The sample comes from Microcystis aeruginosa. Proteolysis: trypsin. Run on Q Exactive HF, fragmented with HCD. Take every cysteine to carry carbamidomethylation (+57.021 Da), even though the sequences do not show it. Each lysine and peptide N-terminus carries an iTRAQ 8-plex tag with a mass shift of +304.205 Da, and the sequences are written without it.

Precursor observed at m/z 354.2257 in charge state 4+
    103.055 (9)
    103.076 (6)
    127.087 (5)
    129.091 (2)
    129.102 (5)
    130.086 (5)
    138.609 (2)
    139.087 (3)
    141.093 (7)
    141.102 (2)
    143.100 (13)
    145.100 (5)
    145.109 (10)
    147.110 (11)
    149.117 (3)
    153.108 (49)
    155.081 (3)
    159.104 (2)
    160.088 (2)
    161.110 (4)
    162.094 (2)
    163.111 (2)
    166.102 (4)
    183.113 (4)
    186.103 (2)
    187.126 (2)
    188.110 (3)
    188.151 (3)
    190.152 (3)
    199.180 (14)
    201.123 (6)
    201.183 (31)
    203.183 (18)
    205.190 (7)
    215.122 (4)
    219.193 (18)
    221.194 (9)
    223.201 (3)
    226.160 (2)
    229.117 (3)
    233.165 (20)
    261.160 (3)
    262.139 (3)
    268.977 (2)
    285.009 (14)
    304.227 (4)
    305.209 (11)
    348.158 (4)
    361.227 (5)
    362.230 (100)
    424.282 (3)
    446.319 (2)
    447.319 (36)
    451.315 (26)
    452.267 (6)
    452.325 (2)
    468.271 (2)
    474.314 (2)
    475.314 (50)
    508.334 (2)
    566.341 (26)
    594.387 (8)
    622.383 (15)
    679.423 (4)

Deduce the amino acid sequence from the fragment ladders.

The neutral mass calculated from the precursor m/z 354.2257 and charge 4+ is 1412.874 Da.

y ions in order from the C-terminus, measured from water plus a proton (19.018):
y1 451.315: +432.297 = K(+304.21)
y2 566.341: +115.026 = D
y3 679.423: +113.082 = L/I
Spacing between the final y ion and MH+: 734.46 = a gap of unknown composition

In the b series, reading runs from the N-terminus and begins at a proton (1.007):
b1 362.230: +361.223 = G with the terminal +304.21
b2 475.314: +113.084 = L/I
b3 622.383: +147.069 = F

Given the precursor mass, the b ion at 622.383 and the y ion at 679.423 break bonds that are 113.08 apart: L/I

Peptide: GLFIIDK | calculated mass: 1412.885 Da. The steps do not tell L from I, so the letters chosen there are not shown by the ladders.

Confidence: 98%
Peak labels: 362.230 (b1), 475.314 (b2), 447.319 (a2), 451.315 (y1), 566.341 (y2), 233.165 (internal LF-CO), 622.383 (b3), 305.209 (tag ion), 594.387 (a3), 201.123 (internal ID-CO), 679.423 (y3), 229.117 (internal ID), 261.160 (internal LF), 226.160 (y1^2)